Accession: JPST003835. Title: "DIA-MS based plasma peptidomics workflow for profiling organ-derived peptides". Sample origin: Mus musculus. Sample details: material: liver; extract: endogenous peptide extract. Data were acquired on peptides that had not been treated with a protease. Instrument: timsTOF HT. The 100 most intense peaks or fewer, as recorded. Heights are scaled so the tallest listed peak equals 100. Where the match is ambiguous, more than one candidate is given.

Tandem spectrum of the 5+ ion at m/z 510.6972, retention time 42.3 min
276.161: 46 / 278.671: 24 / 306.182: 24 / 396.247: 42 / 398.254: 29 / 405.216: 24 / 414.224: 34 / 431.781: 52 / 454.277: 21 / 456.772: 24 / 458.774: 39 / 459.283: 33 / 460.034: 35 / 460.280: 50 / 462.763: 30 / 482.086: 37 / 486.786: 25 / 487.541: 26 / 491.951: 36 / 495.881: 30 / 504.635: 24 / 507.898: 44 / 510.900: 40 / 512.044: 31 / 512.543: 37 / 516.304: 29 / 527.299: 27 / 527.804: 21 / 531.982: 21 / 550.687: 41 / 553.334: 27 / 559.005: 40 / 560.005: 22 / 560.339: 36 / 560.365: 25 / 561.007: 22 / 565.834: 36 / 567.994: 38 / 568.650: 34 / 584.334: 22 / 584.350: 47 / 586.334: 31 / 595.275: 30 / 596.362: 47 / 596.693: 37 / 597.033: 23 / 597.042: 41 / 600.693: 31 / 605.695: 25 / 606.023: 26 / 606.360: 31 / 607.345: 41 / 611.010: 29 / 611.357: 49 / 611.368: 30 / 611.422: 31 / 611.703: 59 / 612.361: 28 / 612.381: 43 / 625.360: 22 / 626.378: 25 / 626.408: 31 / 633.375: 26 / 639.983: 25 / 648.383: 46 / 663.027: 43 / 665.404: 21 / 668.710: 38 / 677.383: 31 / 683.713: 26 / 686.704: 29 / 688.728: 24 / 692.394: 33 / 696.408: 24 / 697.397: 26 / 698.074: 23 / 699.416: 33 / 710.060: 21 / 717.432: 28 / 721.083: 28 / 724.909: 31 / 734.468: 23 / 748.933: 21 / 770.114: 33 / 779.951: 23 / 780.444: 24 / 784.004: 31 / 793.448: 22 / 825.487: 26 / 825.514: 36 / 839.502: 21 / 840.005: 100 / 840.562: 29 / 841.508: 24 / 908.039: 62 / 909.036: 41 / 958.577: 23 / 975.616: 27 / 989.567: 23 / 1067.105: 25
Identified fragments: 276.161 -> y2, 396.247 -> b7-H2O²⁺, 460.280 -> y4, 527.299 -> b4, 584.334 -> b5, 605.695 -> b15³⁺, 607.345 -> y5, 648.383 -> b16³⁺, 692.394 -> y11²⁺, 697.397 -> b17³⁺, 721.083 -> b18³⁺, 748.933 -> y12²⁺, 839.502 -> b14²⁺, 908.039 -> b15²⁺
Candidates, best first:
* LARWGPKMLLLRLEHQFALKE - 0.90
PTMs: none
Chemical formula: C119H193N33O27S
Calculated mass: 2548.4464 Da
Precursor mass error: +1.2 ppm
Explained intensity: 15%
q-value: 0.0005
Species: Mus musculus
Observed mass: 2548.450 Da
Order not shown by the fragments: L1-W4, P6-L9, L11-E14, K20-E21